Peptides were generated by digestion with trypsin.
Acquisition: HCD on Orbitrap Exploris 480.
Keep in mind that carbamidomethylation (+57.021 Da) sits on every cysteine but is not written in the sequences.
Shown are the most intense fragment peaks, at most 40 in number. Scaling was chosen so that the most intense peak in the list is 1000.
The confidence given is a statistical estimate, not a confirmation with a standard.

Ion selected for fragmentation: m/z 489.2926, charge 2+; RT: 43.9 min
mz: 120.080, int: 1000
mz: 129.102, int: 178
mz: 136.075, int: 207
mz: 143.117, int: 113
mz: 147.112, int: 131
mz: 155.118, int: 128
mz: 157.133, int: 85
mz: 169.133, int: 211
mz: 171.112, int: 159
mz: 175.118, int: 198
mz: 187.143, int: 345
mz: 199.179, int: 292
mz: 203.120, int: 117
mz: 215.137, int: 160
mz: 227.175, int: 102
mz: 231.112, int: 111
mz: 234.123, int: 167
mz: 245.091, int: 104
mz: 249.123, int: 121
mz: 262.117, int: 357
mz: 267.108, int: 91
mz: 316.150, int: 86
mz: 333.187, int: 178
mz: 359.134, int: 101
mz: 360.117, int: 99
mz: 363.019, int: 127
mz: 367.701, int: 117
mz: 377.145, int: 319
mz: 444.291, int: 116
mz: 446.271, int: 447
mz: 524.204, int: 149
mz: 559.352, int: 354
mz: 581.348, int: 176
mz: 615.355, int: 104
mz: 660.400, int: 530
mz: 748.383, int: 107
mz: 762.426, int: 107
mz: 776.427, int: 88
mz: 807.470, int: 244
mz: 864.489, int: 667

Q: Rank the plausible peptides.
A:
1) IGFTIIASR 0.99

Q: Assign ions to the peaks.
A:
175.118 y1+
333.187 y3+
446.271 y4+
559.352 y5+
660.400 y6+
807.470 y7+
864.489 y8+
171.112 b2+
143.117 a2+
187.143 int(TI-CO)
199.179 int(II-CO)
215.137 int(TI)
227.175 int(II)
231.112 int(FT-H2O)
249.123 int(FT)
120.080 Imm-F

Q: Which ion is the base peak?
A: m/z 120.080 is due to Imm-F, that is, the immonium ion of phenylalanine.

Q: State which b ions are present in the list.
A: b2.

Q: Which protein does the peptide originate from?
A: CID domain-containing protein (nrd-1, O01864), residues 517 to 525.

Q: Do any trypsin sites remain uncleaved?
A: It has none.